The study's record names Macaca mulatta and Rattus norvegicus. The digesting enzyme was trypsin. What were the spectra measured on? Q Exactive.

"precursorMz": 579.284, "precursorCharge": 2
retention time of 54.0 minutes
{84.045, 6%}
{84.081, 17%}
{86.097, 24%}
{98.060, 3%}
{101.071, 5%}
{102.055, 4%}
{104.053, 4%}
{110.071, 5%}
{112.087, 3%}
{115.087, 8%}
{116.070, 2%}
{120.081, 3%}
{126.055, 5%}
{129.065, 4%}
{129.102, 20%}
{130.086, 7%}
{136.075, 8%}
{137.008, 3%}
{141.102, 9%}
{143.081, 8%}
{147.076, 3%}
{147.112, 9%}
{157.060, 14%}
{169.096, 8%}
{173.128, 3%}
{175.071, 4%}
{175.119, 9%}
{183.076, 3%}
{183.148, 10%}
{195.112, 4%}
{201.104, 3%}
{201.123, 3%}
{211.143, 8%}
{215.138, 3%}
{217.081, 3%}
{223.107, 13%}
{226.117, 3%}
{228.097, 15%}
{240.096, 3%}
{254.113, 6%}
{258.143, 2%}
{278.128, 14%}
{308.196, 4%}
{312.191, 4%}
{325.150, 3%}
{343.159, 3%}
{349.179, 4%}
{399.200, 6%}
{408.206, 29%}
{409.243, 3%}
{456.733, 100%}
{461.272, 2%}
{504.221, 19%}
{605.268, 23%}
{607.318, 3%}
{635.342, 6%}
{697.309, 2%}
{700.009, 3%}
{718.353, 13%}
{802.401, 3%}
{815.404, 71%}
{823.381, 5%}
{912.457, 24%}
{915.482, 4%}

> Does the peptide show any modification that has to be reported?
None to report.

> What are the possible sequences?
SSAPPITPECR [99%]

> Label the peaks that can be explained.
456.733 y8^2+, 815.404 y7, 408.206 y7^2+, 86.097 immonium L/I, 912.457 y8, 605.268 y5, 504.221 y4, 228.097 b3-H2O, 157.060 b2-H2O, 278.128 y2, 718.353 y6, 183.148 PI-CO internal, 141.102 AP-CO internal, 175.119 y1, 211.143 PI internal, 169.096 AP internal, 635.342 PPITPE internal, 399.200 y7-H2O^2+, 84.045 immonium E-H2O, 195.112 PP internal, 312.191 PIT internal, 102.055 immonium E, 175.071 b2, 308.196 PPI internal, 409.243 PPIT internal, 112.087 immonium R-NH3, 343.159 b4, 147.076 a2, 325.150 b4-H2O, 215.138 IT internal